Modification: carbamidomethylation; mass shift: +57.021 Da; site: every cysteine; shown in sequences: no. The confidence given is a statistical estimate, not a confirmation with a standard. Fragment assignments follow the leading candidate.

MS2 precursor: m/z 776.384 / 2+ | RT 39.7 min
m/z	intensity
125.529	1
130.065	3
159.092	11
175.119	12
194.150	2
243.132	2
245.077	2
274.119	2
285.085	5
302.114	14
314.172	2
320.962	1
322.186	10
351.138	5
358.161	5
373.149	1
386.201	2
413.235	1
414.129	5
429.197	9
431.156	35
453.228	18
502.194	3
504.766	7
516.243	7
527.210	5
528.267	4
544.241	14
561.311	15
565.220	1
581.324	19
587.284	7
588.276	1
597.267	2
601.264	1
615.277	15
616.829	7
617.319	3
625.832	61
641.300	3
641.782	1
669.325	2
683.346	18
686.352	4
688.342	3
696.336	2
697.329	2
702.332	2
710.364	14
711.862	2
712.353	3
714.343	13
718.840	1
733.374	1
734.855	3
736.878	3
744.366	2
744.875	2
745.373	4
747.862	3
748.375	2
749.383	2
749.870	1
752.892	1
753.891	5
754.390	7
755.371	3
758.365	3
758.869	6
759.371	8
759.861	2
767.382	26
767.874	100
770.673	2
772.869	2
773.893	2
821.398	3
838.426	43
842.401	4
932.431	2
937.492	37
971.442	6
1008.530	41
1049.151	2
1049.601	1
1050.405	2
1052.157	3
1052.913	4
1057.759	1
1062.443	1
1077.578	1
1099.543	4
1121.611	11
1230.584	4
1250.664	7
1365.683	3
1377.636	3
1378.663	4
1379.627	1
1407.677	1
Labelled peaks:
159.092  imm(W)
175.119  y1+
243.132  int(EL)
245.077  int(DE)
274.119  a2+
302.114  b2+
314.172  int(ELA)
322.186  y2+
358.161  int(DEL)
386.201  int(QEK)
429.197  int(DELA)
431.156  b3+
453.228  y3+
504.766  y8++
516.243  a4+
544.241  b4+
561.311  y9++
581.324  y4+
587.284  a5+
597.267  b5-H2O+
615.277  b5+
616.829  y10-H2O++
617.319  y10-NH3++
625.832  y10++
683.346  y11++
686.352  a6+
696.336  b6-H2O+
710.364  y5+
714.343  b6+
767.382  parent-H2O++
767.874  parent-NH3++
821.398  y6-NH3+
838.426  y6+
842.401  b7+
937.492  y7+
971.442  b8+
1008.530  y8+
1099.543  b9+
1121.611  y9+
1230.584  b10+
1250.664  y10+
1365.683  y11+
Likeliest peptide: WDELAVQEKMFR
P(correct): 0.99
Share of listed intensity explained: 80%
Neutral mass: 1550.753 Da

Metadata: Conditions of this sample: run type: standard. Ions fragmented via HCD. No biological sample was used; the peptides were synthesised.